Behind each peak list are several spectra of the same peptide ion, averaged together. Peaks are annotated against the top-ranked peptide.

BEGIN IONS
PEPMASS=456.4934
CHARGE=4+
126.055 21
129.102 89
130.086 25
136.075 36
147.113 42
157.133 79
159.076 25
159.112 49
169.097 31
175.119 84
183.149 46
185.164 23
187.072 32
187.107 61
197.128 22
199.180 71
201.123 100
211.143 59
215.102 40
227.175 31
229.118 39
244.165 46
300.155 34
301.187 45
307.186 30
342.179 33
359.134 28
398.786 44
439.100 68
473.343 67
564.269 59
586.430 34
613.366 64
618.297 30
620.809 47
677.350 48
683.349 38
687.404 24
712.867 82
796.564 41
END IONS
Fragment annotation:
- 175.119: y1
- 618.297: y5
- 564.269: y9²⁺
- 620.809: y10²⁺
- 677.350: y11²⁺
- 712.867: y12²⁺
- 215.102: b2
- 187.107: a2
- 300.155: int(DAL)
Peptide call: VDALALITHRDNSQNR, 0.90
Modifications: none
Molecular formula: C75H127N27O26
Monoisotopic mass: 1821.9446 Da
Explained intensity: 26%
Taxon: Escherichia coli
Order not shown by the fragments: V1-D2, A3-L4, T8-D11, N12-N15

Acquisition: The sample comes from Escherichia coli. Note that fragmentation was by HCD.